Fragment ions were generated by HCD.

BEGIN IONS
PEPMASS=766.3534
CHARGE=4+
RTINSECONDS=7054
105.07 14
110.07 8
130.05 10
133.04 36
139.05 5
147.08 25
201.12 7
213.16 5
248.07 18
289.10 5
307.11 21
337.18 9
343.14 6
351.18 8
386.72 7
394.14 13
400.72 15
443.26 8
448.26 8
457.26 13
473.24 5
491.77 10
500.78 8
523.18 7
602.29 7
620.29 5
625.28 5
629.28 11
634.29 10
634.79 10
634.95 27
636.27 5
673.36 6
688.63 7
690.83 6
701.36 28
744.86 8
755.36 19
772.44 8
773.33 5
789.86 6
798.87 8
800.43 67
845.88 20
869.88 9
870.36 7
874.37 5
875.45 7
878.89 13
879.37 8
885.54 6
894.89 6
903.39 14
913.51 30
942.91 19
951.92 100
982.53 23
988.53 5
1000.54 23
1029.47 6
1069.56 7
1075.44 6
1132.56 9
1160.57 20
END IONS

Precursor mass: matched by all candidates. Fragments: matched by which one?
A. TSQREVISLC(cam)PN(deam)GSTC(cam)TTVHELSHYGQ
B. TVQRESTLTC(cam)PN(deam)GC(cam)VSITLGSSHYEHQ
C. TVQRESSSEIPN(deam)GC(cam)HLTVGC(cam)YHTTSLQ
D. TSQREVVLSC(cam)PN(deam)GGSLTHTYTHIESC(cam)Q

Option D. Matches (b and y ions) = 5 for A, 4 for B, 4 for C and 22 for D.

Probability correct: 0.99
Annotation: 951.92 y17++ | 800.43 b7 | 133.04 Imm-C(cam) | 913.51 b8 | 701.36 b6 | 634.95 y17+++ | 147.08 y1 | 982.53 b9-H2O | 1000.54 b9 | 307.11 y2 | 1160.57 b10 | 845.88 y15++ | 942.91 y17-H2O++ | 248.07 internal SC(cam) | 400.72 b7++ | 903.39 y16++ | 394.14 y3 | 457.26 b8++ | 130.05 y1-NH3 | 491.77 b9-H2O++ | 351.18 b6++ | 110.07 Imm-H | 500.78 b9++ | 448.26 b8-H2O++ | 523.18 y4 | 201.12 internal LS | 602.29 b5 | 673.36 a6 | 1075.44 y19++ | 773.33 y6 | 213.16 internal VL | 289.10 y2-H2O | 874.37 y7 | 473.24 b4